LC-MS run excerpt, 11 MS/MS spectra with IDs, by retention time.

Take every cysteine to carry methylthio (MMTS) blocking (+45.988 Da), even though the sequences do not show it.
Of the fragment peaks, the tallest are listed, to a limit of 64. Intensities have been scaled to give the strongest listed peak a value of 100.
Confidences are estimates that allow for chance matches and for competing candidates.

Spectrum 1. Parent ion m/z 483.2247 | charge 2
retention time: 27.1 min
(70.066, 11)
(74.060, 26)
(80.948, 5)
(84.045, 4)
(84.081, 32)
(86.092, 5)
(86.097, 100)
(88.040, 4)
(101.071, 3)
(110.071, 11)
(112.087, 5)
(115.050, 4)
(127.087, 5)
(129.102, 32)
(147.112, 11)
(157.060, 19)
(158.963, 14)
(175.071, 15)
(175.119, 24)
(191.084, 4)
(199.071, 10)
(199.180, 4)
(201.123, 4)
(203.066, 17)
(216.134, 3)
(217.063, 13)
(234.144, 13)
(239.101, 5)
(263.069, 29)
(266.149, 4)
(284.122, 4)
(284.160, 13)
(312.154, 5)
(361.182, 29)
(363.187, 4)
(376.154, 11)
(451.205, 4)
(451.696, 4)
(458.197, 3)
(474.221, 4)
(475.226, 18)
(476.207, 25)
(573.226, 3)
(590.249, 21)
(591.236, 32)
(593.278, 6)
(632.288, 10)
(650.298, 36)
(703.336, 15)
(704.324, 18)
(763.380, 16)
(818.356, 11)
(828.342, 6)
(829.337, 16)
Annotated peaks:
y1	147.11
y2	234.14
y3	363.19
y5	593.28
y6	650.30
y7	763.38
b2	203.07
b5	474.22
y1-H2O	129.10
y2-H2O	216.13
y6-H2O	632.29
a2	175.07
imm(T)	74.06
imm(E-H2O)	84.05
imm(K-NH3)	84.08
imm(L/I)	86.10
imm(D)	88.04
Call: SDLGTEESK
ID confidence: confident
Modified residues: none
Elemental formula: C38H64N10O19
Taxon: Saccharomyces cerevisiae
Residues the ladder does not order: S1-D2
Probable second peptide in the scan: M(+15.99)DLDNGER, charge 2, m/z 483.20; its peaks: y1 175.12, b2 263.07, y3 361.18, b3 376.15, y4 475.23, y5 590.25, y6 703.34, y7 818.36

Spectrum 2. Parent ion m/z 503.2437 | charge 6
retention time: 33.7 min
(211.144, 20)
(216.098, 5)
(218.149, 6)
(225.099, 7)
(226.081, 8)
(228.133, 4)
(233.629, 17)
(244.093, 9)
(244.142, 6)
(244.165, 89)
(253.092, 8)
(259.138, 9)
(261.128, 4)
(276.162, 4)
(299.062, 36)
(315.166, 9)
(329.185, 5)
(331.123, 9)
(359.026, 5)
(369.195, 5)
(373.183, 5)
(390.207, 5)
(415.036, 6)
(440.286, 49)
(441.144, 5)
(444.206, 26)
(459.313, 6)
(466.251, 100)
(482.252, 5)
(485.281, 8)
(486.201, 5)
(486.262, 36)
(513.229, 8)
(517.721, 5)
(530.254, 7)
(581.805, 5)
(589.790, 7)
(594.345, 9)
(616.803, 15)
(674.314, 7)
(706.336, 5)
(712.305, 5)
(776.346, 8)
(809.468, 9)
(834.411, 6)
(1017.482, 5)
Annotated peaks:
y3	369.20
y4	466.25
y4²⁺	233.63
y5	594.35
y7	809.47
y10²⁺	581.81
b3	315.17
b4	444.21
b5-H2O	513.23
int SNE	331.12
Call: LSNESQPLLNHDDHDHSHESKKPGHR
ID confidence: probable
Modified residues: none
Elemental formula: C125H192N44O44
Taxon: Saccharomyces cerevisiae
Residues the ladder does not order: L1-N3, S5-H16, S17-E19, S20-K21, G24-R26

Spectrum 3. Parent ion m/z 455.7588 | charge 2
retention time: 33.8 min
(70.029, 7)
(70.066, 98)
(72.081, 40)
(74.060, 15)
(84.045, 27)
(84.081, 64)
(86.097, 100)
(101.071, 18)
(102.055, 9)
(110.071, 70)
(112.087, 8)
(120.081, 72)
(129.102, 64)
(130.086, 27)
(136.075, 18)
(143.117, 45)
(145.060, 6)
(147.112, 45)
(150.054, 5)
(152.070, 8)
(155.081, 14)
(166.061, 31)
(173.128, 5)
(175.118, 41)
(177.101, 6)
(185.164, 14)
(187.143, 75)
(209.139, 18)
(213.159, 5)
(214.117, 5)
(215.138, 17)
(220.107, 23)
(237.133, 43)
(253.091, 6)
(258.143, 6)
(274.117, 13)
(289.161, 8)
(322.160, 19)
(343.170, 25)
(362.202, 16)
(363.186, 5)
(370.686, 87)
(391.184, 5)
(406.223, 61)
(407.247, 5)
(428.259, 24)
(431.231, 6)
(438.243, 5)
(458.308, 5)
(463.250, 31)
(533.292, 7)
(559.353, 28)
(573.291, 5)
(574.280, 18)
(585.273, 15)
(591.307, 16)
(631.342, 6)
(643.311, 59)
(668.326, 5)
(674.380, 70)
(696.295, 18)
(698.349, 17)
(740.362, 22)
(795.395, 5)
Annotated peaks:
y1	175.12
y4	458.31
y5	559.35
y6	674.38
y7²⁺	406.22
b2	237.13
a2	209.14
imm(V)	72.08
imm(T)	74.06
imm(L/I)	86.10
imm(H)	110.07
imm(R-NH3)	112.09
Call: VHDTAVIR
ID confidence: confident
Modified residues: none
Elemental formula: C39H67N13O12
Taxon: Saccharomyces cerevisiae
Residues the ladder does not order: A5-I7

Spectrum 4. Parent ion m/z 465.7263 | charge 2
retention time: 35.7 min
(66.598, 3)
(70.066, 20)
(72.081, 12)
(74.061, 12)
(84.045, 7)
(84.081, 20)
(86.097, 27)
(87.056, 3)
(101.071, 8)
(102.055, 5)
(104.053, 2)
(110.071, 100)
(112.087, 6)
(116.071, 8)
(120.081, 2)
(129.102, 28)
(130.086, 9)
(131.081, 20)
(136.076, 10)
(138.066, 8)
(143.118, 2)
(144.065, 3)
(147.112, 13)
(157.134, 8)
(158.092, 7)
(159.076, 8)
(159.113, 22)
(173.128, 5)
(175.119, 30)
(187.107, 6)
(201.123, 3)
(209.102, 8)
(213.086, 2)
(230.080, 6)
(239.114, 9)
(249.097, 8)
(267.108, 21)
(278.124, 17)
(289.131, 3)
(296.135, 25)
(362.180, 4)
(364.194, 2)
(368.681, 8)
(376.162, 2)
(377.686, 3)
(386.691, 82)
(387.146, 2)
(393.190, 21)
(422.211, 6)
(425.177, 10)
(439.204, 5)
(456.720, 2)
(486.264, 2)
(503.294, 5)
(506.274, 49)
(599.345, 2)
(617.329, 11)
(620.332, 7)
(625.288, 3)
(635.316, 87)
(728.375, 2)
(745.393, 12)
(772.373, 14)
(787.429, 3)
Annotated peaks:
y1	175.12
y3	393.19
y4	506.27
y5	635.32
y6	772.37
y6²⁺	386.69
y7²⁺	422.21
b2	159.08
b3	296.14
b4	425.18
b6	625.29
y1-NH3	158.09
y2-NH3	289.13
y3-NH3	376.16
y6-H2O²⁺	377.69
b3-H2O	278.12
a2	131.08
parent-H2O²⁺	456.72
int LS-CO	173.13
int LS	201.12
int AH	209.10
int HE-CO	239.11
int HE-H2O	249.10
int HE	267.11
imm(E-H2O)	84.05
imm(L/I)	86.10
imm(E)	102.06
imm(M)	104.05
imm(H)	110.07
imm(R-NH3)	112.09
Call: SAHELSMR
ID confidence: confident
Modified residues: none
Elemental formula: C37H63N13O13S
Taxon: Saccharomyces cerevisiae
Residues the ladder does not order: none

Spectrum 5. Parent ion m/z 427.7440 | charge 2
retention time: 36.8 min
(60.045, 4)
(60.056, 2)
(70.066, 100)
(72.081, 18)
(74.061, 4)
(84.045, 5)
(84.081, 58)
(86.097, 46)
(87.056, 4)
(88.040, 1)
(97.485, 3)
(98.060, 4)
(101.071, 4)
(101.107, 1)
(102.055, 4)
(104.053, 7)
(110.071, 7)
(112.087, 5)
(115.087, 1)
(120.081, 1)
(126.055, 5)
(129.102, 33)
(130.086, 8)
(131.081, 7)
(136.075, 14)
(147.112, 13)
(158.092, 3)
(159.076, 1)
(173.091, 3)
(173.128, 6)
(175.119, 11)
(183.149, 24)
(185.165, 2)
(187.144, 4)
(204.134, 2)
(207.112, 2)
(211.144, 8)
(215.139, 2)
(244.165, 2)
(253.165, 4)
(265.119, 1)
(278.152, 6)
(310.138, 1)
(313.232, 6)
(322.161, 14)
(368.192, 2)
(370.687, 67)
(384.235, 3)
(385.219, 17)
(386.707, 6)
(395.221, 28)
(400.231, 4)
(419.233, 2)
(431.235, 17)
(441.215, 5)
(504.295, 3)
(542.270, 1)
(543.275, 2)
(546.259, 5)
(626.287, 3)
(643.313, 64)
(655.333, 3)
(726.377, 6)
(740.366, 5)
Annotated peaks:
y1	147.11
y2	278.15
y3	441.22
y6	726.38
y1-H2O	129.10
y1-NH3	130.09
a1	101.11
parent-NH3²⁺	419.23
imm(T)	74.06
imm(K-NH3)	84.08
imm(L/I)	86.10
imm(M)	104.05
imm(Y)	136.08
Call: KATIYMK
ID confidence: probable
Modified residues: none
Elemental formula: C39H67N9O10S
Taxon: Saccharomyces cerevisiae
Residues the ladder does not order: A2-I4

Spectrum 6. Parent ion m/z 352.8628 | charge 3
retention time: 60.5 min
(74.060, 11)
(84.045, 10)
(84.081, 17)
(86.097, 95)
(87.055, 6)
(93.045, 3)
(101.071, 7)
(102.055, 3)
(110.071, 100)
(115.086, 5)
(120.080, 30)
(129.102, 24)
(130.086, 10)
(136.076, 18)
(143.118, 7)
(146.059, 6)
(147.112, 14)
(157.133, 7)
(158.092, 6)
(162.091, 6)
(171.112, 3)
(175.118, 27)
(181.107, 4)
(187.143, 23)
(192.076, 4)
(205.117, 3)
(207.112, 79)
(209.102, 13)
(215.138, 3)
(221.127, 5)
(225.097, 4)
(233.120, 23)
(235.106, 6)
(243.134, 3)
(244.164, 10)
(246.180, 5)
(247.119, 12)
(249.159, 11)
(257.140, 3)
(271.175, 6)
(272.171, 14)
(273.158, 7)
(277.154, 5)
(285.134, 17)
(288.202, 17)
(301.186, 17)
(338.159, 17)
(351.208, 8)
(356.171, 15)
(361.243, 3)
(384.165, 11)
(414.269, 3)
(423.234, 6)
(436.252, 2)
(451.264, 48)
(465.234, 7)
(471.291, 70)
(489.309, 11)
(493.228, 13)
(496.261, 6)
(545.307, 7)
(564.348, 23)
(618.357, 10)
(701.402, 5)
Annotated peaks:
y1	175.12
y2	288.20
y3	451.26
y4	564.35
y5	701.40
y5²⁺	351.21
b2	285.13
b3	356.17
b4	493.23
b4²⁺	247.12
y1-NH3	158.09
y2-NH3	271.18
b3-H2O	338.16
a2	257.14
a4	465.23
int AH-CO	181.11
int AH	209.10
int LY-CO	249.16
int LY	277.15
imm(L/I)	86.10
imm(H)	110.07
imm(F)	120.08
imm(Y)	136.08
Call: HFAHLYIR
ID confidence: confident
Modified residues: none
Elemental formula: C51H73N15O10
Taxon: Saccharomyces cerevisiae
Residues the ladder does not order: H1-F2

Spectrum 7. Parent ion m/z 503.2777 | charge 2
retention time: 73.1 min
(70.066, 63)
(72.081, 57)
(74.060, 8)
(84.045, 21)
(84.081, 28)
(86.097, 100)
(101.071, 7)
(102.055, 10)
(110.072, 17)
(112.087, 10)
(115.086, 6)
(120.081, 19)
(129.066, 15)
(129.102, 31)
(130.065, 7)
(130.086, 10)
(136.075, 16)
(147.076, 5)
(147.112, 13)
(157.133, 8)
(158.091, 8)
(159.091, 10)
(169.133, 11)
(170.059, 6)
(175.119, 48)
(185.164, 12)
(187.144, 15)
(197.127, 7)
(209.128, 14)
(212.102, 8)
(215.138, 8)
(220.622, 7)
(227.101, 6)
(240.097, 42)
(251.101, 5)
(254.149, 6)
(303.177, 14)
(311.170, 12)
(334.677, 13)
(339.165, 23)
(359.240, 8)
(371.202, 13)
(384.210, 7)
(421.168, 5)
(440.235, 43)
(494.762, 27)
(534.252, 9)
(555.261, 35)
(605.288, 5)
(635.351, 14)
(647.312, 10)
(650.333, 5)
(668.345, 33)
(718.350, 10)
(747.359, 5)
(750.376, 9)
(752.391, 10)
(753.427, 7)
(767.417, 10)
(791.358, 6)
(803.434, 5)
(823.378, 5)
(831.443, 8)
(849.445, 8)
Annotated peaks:
y1	175.12
y3	359.24
y5	635.35
y6	750.38
y7	849.45
b3	371.20
b5	647.31
b6	718.35
y1-NH3	158.09
parent-NH3²⁺	494.76
imm(V)	72.08
imm(E-H2O)	84.05
imm(L/I)	86.10
imm(E)	102.06
imm(R-NH3)	112.09
imm(F)	120.08
Call: RVDFEALR
ID confidence: confident
Modified residues: none
Elemental formula: C44H72N14O13
Taxon: Saccharomyces cerevisiae
Residues the ladder does not order: F4-E5

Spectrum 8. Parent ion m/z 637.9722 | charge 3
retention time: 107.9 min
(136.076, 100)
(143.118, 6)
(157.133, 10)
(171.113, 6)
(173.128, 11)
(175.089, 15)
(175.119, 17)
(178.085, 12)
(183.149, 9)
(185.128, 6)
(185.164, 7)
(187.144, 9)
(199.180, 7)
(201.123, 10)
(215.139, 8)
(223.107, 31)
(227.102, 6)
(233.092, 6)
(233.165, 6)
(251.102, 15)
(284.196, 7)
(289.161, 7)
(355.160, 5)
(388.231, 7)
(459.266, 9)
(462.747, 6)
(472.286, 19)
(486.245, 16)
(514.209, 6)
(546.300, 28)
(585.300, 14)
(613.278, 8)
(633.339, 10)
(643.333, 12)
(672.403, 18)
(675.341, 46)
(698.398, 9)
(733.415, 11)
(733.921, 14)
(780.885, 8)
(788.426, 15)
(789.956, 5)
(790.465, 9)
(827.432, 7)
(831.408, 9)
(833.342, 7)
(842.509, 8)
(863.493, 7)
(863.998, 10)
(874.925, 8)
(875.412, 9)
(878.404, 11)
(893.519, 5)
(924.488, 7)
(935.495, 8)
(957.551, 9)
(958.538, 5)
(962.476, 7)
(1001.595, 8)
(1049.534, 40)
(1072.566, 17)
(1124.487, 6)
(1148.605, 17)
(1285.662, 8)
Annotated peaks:
y1	175.12
y2	289.16
y3	388.23
y4	459.27
y5	546.30
y6	675.34
y7	788.43
y8	935.50
y9	1049.53
y10	1148.61
y11	1285.66
y11²⁺	643.33
y14²⁺	780.89
y15²⁺	831.41
y16²⁺	874.93
b2	251.10
b10	1124.49
b2-H2O	233.09
a2	223.11
int AV-CO	143.12
int AV	171.11
imm(Y)	136.08
Call: YSTGSMHVNFIESAVNR
ID confidence: confident
Modified residues: none
Elemental formula: C82H126N24O27S
Taxon: Saccharomyces cerevisiae
Residues the ladder does not order: G4-M6

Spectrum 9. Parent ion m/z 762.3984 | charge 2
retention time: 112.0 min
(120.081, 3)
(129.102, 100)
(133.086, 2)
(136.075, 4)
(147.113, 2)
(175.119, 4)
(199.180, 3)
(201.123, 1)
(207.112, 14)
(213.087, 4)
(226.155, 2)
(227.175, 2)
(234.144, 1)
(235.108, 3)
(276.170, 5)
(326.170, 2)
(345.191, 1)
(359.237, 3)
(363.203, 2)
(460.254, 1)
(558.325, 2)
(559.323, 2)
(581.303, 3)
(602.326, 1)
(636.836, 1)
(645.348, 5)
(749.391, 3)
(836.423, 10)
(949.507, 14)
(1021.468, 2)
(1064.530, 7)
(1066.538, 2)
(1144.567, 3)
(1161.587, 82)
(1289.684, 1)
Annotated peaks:
y1	175.12
y3	359.24
y5	602.33
y6	749.39
y7	836.42
y8	949.51
y9	1064.53
y10	1161.59
y10²⁺	581.30
y11	1289.68
y11²⁺	645.35
b2	235.11
b3	363.20
b4	460.25
y10-NH3	1144.57
y11-NH3²⁺	636.84
b3-H2O	345.19
a2	207.11
int IS	201.12
int PD	213.09
int KP	226.16
int FK	276.17
int PDI	326.17
imm(F)	120.08
Call: SFKPDISFNEALR
ID confidence: confident
Modified residues: none
Elemental formula: C69H106N18O21
Taxon: Saccharomyces cerevisiae
Residues the ladder does not order: S1-F2, N9-E10, A11-L12

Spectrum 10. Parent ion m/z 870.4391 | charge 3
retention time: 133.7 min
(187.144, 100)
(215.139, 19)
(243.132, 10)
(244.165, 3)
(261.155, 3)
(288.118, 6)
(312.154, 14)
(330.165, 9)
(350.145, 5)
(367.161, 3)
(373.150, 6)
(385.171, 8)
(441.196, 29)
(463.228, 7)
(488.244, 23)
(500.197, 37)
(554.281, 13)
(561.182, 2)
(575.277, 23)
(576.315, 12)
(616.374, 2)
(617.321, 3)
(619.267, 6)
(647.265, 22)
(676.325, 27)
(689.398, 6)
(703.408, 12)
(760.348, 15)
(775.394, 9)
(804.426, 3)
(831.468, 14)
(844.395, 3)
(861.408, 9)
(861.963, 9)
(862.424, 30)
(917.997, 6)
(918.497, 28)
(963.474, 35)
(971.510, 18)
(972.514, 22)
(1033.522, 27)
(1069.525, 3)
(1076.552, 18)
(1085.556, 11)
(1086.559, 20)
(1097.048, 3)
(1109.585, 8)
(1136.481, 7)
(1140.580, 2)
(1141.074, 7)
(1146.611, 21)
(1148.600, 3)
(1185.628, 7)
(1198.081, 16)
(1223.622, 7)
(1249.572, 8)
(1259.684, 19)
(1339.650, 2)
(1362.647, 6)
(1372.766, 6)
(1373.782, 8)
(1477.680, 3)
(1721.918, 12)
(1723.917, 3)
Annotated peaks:
y5	616.37
y6	703.41
y8	831.47
y9	918.50
y10	1033.52
y11	1146.61
y12	1259.68
y13	1372.77
y16	1721.92
y17²⁺	918.00
y20²⁺	1097.05
y21²⁺	1140.58
y22²⁺	1198.08
b2	215.14
b3	330.17
b11²⁺	619.27
y15-NH3²⁺	804.43
b3-H2O	312.15
a2	187.14
int PDH	350.15
int LPDH	463.23
int PDHLL	576.32
int PDHLLI	689.40
Call: TIDSNDELPDHLLIDSGASQTLVR
ID confidence: confident
Modified residues: none
Elemental formula: C110H181N31O42
Residues the ladder does not order: T1-I2, N5-E7, P9-H11, G17-A18, Q20-R24

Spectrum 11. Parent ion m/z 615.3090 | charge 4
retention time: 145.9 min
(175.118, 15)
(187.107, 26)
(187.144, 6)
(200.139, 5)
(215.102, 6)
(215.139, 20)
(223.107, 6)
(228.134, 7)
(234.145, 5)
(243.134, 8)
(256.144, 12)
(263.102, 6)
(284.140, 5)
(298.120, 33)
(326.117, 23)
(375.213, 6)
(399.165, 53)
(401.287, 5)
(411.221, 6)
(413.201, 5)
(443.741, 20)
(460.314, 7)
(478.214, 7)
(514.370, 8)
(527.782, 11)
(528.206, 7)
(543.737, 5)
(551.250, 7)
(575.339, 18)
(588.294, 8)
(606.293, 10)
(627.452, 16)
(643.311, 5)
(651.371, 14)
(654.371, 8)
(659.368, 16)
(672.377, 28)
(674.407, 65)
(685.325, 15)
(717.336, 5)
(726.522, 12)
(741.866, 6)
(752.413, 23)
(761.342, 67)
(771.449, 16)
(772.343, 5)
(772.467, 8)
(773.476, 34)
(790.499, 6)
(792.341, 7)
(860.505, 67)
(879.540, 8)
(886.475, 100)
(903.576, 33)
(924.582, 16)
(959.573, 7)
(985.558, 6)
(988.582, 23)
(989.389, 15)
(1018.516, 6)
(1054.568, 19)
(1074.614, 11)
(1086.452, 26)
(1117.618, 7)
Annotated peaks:
y1	175.12
y7	752.41
y9	1018.52
y12²⁺	685.33
y13²⁺	741.87
a2	223.11
Call: YSIQAIWNLGYMHEHGLGVNR
ID confidence: probable
Modified residues: none
Elemental formula: C111H164N32O30S
Taxon: Saccharomyces cerevisiae
Residues the ladder does not order: Y1-N8, G10-M12, H13-E14, H15-N20

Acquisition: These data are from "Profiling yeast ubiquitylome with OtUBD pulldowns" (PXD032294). The sample material stems from Saccharomyces cerevisiae. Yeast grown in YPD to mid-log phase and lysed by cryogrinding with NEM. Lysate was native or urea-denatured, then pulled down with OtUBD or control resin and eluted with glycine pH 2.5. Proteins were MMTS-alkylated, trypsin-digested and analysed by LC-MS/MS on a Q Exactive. Experimental condition: material: whole cell lysate, affinity pulldown eluate; medium: YPD; time: mid-exponential phase. The protease here was trypsin. Measurements were performed with Q Exactive as the instrument.